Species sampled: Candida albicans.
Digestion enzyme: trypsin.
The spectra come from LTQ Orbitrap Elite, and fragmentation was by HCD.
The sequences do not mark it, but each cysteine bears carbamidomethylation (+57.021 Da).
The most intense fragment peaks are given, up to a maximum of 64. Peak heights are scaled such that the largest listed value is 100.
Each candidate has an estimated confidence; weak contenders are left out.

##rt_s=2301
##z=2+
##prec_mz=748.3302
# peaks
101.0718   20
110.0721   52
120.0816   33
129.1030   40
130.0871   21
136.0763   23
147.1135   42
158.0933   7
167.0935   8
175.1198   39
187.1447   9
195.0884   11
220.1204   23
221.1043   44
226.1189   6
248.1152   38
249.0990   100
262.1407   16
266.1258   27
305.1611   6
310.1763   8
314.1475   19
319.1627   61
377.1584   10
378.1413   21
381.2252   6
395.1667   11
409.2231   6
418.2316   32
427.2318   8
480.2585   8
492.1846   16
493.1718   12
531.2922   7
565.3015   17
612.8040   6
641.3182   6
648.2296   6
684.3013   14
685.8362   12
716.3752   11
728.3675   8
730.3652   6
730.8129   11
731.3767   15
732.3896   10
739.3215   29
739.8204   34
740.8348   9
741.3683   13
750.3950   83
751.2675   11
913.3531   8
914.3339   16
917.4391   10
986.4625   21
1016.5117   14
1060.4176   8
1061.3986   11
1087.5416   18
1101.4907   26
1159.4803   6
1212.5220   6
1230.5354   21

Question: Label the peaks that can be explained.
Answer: y1 +K 147.1135 | y2 +D 262.1407 | y3 +G 319.1627 | y4 +V 418.2316 | y5 +F 565.3015 | y6 +Y 728.3675 | y9 +GSN 986.4625 | y10 +N(+0.98) 1101.4907 | y11 +E 1230.5354 | y12++ +H 684.3013 | b2 +QH 266.1258 | b3 +E 395.1667 | y1-H2O 129.1030 | y1-NH3 130.0871 | y11-H2O 1212.5220 | b2-H2O 248.1152 | b2-NH3 249.0990 | b3-H2O 377.1584 | b3-NH3 378.1413 | b4-H2O 492.1846 | b4-NH3 493.1718 | b7-NH3 751.2675 | b8-H2O 913.3531 | b8-NH3 914.3339 | b9-H2O 1060.4176 | b9-NH3 1061.3986 | b10-H2O 1159.4803 | a1 101.0718 | precursor-H2O++ 739.3215 | precursor-NH3++ 739.8204 | Imm-H 110.0721 | Imm-F 120.0816 | Imm-Y 136.0763

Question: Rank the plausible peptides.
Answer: QHEN(+0.98)GSNYFVGDK (prob. 99%)

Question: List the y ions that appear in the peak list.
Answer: y1, y2, y3, y4, y5, y6, y9, y10, y11 and y12.

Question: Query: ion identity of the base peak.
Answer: The peak at m/z 249.0990 is the ion b2-NH3, which here means the first 2 residues (QH), charge 1+ after loss of ammonia.